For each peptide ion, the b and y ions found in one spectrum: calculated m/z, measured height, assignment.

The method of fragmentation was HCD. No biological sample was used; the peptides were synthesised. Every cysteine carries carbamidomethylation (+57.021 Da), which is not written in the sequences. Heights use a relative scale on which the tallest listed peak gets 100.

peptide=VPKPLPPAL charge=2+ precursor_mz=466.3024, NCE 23
132.102 21 y1
197.128 8 b2
203.139 2 y2
300.192 19 y3
316.710 16 b6^2+
325.223 12 b3
365.237 37 b7^2+
397.245 45 y4
400.755 62 b8^2+
416.768 100 y8^2+
422.276 2 b4
535.360 31 b5
607.381 17 y6
632.413 21 b6
729.466 1 b7
735.476 17 y7
800.503 33 b8
832.529 34 y8

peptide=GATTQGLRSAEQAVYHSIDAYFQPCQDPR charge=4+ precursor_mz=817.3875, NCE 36
129.066 3 b2
175.119 21 y1
230.114 3 b3
272.172 100 y2
386.674 3 y6^2+
387.199 2 y3
515.257 3 y4
600.802 3 b12^2+
636.321 5 b13^2+
675.288 2 y5
772.341 52 y6
785.426 6 b8
835.916 8 b16^2+
879.432 13 b17^2+
900.399 4 y7
935.974 2 b18^2+
943.496 3 b10
993.487 27 b19^2+
1029.006 16 b20^2+
1033.973 3 y17^2+
1072.538 5 b11
1271.634 4 b13
1370.702 7 b14
1533.766 9 b15

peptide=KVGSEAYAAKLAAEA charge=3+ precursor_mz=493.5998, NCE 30
219.098 4 y2
228.171 4 b2
285.192 4 b3
501.267 28 b5
554.288 10 y11^2+
559.814 10 b11^2+
572.304 100 b6
595.332 33 b12^2+
602.351 17 y6
630.851 22 b13^2+
673.388 37 y7
695.372 18 b14^2+
735.367 54 b7
744.425 26 y8
806.404 28 b8
877.441 46 b9
907.488 8 y9
1005.536 12 b10

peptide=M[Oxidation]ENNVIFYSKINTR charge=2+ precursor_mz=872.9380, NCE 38
175.119 21 y1
276.167 9 y2
277.085 25 b2
390.210 18 y3
391.128 14 b3
503.294 16 y4
505.171 18 b4
604.240 17 b5
631.389 10 y5
718.421 31 y6
881.484 46 y7
1028.552 100 y8
1141.636 95 y9
1240.705 18 y10
1354.748 13 y11
1468.791 7 y12

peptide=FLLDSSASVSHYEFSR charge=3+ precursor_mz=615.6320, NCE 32
175.119 11 y1
261.160 100 b2
374.244 4 b3
409.219 19 y3
419.696 9 y6^2+
463.212 16 y7^2+
489.271 3 b4
512.746 7 y8^2+
538.262 20 y4
556.262 22 y9^2+
576.303 1 b5
591.781 20 y10^2+
635.297 25 y11^2+
678.813 60 y12^2+
701.325 37 y5
736.326 67 y13^2+
792.868 78 y14^2+
838.384 31 y6
849.410 8 y15^2+
925.416 76 y7
1024.485 20 y8
1111.517 31 y9
1182.554 13 y10
1269.586 6 y11
1356.618 6 y12
1471.645 3 y13

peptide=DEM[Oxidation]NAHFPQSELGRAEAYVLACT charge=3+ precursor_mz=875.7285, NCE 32
120.066 10 y1
280.096 90 y2
351.133 12 y3
392.112 3 b3
464.217 4 y4
506.155 3 b4
577.192 8 b5
714.251 22 b6
814.860 5 b14^2+
850.378 3 b15^2+
861.320 30 b7
914.900 15 b16^2+
950.418 51 b17^2+
1031.950 100 b18^2+
1081.484 79 b19^2+
1138.026 29 b20^2+
1173.545 17 b21^2+

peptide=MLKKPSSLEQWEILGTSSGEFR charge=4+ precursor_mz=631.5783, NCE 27
175.119 17 y1
226.119 6 y3^2+
245.132 19 b2
322.187 16 y2
341.661 5 y6^2+
443.573 6 b11^3+
508.251 30 y4
571.816 17 b10^2+
595.283 48 y5
664.855 38 b11^2+
682.315 40 y6
729.376 100 b12^2+
783.363 24 y7
785.919 43 b13^2+
840.385 91 y8
953.469 19 y9
1014.565 8 b9
1066.553 9 y10

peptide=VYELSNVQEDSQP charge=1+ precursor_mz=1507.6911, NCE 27
263.139 12 b2
392.182 19 b3
505.266 9 b4
592.298 11 b5
703.289 21 y6
706.341 39 b6
805.409 100 b7
933.468 29 b8
1062.510 25 b9
1177.537 26 b10
1264.569 14 b11
1392.628 18 b12

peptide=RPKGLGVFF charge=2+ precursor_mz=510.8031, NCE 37
166.086 62 y1
254.161 11 b2
305.195 2 b6^2+
313.155 73 y2
354.729 7 b7^2+
382.256 6 b3
428.264 5 b8^2+
439.278 5 b4
552.362 14 b5
609.383 52 b6
708.452 100 b7
855.520 23 b8

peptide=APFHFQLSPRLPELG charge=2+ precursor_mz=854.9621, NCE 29
169.097 20 b2
415.219 27 y4
453.224 49 b4
591.314 12 b10^2+
600.293 33 b5
697.383 78 y12^2+
728.352 27 b6
770.917 16 y13^2+
781.457 59 y7
817.446 17 b14^2+
819.444 38 y14^2+
841.436 28 b7
868.489 72 y8
928.468 13 b8
981.573 56 y9
1109.631 72 y10
1256.700 100 y11
1294.705 13 b11
1393.759 18 y12
1540.827 13 y13

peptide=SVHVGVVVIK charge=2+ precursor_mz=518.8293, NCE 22
147.113 5 y1
187.108 3 b2
260.197 4 y2
324.167 18 b3
359.265 2 y3
423.235 13 b4
425.779 100 y8^2+
458.334 2 y4
475.313 3 y9^2+
480.257 1 b5
557.402 1 y5
579.325 1 b6
614.424 24 y6
678.393 3 b7
713.492 22 y7
777.462 7 b8
850.551 9 y8
890.546 6 b9